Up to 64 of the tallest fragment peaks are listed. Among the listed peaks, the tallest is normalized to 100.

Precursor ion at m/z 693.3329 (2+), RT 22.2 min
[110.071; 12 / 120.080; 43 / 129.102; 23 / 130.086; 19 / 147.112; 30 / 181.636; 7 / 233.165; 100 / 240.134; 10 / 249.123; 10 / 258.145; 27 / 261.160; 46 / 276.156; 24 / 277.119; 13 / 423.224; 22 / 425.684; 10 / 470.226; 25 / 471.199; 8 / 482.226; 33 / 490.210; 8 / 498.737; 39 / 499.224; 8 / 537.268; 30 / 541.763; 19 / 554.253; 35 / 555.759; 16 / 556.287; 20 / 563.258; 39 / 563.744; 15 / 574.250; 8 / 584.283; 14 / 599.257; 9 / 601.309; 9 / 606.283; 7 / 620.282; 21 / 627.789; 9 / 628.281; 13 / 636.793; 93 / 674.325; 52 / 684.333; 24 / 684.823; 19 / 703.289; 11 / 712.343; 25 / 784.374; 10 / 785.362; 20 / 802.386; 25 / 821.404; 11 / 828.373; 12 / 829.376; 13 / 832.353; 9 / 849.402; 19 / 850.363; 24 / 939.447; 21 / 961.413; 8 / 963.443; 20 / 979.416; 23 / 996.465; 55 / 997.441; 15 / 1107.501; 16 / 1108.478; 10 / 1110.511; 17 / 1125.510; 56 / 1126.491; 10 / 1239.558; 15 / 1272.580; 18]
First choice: IFEGHQHNFEK
Estimated probability: 99%
Chemical formula: C63H88N18O18
Calculated mass: 1384.6524 Da
Error: -0.8 ppm
Intensity explained: 84%
Precursor neutral mass: 1384.651 Da
Assigned peaks: 233.165: a2, 636.793: y10^2, 1125.510: y9, 996.465: y8, 674.325: y5, 261.160: b2, 120.080: immonium F, 498.737: y8^2, 563.258: y9^2, 554.253: y9-H2O^2, 482.226: b8^2, 147.112: y1, 537.268: y4, 258.145: y2-H2O, 712.343: b6, 470.226: y7^2, 802.386: y6, 684.333: parent-H2O^2, 276.156: y2, 129.102: y1-H2O, 423.224: y3, 939.447: y7, 620.282: b10^2, 556.287: a5, 963.443: b8, 785.362: y6-NH3, 849.402: b7, 130.086: y1-NH3, 684.823: parent-NH3^2, 1272.580: y10, 1110.511: b9, 555.759: b9^2, 1107.501: y9-H2O, 1239.558: b10, 584.283: b5, 277.119: internal FE, 628.281: y10-NH3^2, 110.071: immonium H, 821.404: a7, 249.123: internal FE-CO, 1108.478: y9-NH3, 784.374: y6-H2O, 627.789: y10-H2O^2, 471.199: internal FEGH

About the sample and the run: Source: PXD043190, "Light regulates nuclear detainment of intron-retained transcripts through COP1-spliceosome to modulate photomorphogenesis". The sample was prepared from Arabidopsis thaliana. Conditions of this sample: genotype: DCS3 overexpression (HA tag); treatment: immunoprecipitation bait DCS3 (HA tag). The digestion used trypsin. Mass spectrometer Orbitrap Fusion, fragmentation HCD.